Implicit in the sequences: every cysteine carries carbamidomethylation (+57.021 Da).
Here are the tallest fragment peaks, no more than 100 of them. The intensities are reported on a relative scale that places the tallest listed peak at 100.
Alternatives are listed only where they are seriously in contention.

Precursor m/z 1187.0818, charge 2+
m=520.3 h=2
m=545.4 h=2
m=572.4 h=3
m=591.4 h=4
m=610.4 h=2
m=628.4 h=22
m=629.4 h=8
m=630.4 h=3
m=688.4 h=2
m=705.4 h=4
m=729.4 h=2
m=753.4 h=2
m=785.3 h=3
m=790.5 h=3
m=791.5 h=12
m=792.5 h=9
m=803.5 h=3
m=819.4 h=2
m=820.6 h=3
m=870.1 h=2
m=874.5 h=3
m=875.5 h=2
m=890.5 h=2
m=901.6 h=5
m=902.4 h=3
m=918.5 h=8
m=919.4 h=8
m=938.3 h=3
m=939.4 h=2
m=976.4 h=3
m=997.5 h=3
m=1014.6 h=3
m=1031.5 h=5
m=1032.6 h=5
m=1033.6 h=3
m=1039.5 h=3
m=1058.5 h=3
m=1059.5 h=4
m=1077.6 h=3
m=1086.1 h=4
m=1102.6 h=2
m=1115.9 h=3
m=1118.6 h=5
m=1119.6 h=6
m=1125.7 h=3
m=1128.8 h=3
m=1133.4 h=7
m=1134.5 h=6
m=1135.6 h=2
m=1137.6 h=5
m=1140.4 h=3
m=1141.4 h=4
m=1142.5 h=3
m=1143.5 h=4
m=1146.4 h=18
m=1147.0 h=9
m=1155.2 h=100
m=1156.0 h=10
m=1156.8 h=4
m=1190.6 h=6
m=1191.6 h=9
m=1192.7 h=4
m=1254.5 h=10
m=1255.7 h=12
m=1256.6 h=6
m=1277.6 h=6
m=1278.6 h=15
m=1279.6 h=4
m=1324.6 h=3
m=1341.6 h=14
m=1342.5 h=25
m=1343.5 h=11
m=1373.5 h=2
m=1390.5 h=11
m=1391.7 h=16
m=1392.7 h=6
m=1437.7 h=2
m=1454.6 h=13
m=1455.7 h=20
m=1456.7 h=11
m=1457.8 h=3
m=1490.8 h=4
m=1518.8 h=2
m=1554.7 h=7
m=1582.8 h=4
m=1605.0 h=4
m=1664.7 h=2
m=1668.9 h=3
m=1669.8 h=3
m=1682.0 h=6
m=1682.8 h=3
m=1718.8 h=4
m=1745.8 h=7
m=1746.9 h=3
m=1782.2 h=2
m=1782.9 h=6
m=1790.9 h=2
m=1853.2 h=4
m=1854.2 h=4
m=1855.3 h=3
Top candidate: KDLYANNVLSGGTTM[Oxidation]YPGIADR isolated at M+1 (confidence 0.90)
Calculated mass: 2371.1478 Da
Bond coverage: 9 of 21
Measured neutral mass: 2372.149 Da (M+1 peak)
Fragment annotation: 628.4 is y6, 1341.6 is y13, 1454.6 is y14, 791.5 is y7 or b15++, 1254.5 is y12, 918.5 is b8, 629.4 is y6 iso1, 901.6 is b8-NH3, 1031.5 is b9, 1118.6 is b10, 705.4 is b6, 591.4 is b5, 1014.6 is b9-NH3, 1039.5 is y9, 902.4 is b8-NH3 iso1, 1324.6 is y13-NH3, 688.4 is b6-NH3, 520.3 is b4, 890.5 is a8, 1437.7 is y14-NH3, 610.4 is y6-H2O, 819.4 is b7

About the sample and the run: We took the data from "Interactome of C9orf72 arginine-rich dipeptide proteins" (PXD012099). The sample analysed here came from Drosophila melanogaster. Conditions of this sample: material: brain (adult neurons); genotype: elavGS-driven polyPR (90-100 repeats) with GSTAP tag; treatment: bait: polyPR; extract: tandem affinity purification (GSTAP). The protease used was trypsin. Setup: LTQ Orbitrap Velos, CID. MS2 resolution: low (0.5 m/z tolerance).